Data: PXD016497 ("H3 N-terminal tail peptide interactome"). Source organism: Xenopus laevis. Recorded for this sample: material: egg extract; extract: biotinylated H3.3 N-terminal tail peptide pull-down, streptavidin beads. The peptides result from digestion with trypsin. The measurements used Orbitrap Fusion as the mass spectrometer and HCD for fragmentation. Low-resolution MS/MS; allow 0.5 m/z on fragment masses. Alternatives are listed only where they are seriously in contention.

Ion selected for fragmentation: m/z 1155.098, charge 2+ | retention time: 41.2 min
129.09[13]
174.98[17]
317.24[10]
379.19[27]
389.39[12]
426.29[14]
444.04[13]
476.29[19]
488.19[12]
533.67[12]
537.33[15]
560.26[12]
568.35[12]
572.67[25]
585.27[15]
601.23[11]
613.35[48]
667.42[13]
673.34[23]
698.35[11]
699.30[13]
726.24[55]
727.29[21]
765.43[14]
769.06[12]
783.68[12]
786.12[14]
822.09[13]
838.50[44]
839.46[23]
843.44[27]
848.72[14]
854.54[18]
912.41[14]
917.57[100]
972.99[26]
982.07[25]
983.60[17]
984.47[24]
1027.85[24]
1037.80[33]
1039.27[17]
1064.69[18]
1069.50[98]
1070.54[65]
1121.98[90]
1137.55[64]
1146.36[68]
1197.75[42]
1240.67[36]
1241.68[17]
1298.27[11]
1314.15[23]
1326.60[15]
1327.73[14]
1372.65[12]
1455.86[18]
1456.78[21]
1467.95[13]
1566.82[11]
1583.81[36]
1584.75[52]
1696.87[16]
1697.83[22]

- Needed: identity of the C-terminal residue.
  It is arginine (R).

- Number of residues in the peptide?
  Number of residues: 20.

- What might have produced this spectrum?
  - YALQHIQEEKPEGLINEAAR	confident

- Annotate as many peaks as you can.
  317.24 [y3] | 476.29 [b4] | 560.26 [y5] | 585.27 [a5] | 613.35 [b5] | 673.34 [y6] | 698.35 [a6] | 726.24 [b6] | 727.29 [b6 13C] | 843.44 [y8] | 854.54 [b7] | 917.57 [y16^2] | 983.60 [b8] | 1064.69 [y19-H2O^2] | 1069.50 [y10] | 1070.54 [y10 13C] | 1146.36 [prec-H2O^2] | 1197.75 [y11] | 1240.67 [b10] | 1241.68 [b10 13C] | 1326.60 [y12] | 1327.73 [y12 13C] | 1455.86 [y13] | 1566.82 [y14-NH3] | 1583.81 [y14] | 1696.87 [y15]

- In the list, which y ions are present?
  y3, y5, y6, y8, y10, y11, y12, y13, y14, y15 and y16.